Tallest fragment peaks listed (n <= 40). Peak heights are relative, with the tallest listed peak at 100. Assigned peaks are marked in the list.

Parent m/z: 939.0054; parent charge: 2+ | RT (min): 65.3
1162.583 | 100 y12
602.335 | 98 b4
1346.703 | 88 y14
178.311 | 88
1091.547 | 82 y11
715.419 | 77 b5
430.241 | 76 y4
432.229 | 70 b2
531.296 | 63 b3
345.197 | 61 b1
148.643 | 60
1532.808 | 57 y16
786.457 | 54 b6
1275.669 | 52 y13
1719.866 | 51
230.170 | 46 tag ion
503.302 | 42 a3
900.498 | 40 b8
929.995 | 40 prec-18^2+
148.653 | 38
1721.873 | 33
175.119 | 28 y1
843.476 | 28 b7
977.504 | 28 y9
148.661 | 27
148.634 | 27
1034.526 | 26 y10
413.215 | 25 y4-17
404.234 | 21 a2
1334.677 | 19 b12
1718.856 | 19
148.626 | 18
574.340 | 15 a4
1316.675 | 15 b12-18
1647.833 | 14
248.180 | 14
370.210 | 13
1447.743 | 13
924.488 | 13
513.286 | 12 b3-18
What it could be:
- (tmt)-DSVALAGGPSYSIPTGR (confidence 99%)
Mods: a TMT 6/10/11-plex tag on the N-terminus | Intensity explained: 75% | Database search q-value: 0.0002 | Measured neutral mass: 1875.996 Da | Order not shown by the fragments: P9-S12, P14-G16

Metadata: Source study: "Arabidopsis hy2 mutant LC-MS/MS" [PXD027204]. The sample was sourced from Arabidopsis thaliana. The peptides result from digestion with trypsin. Mass spectrometer: Orbitrap Fusion Lumos. Fragmentation method: HCD.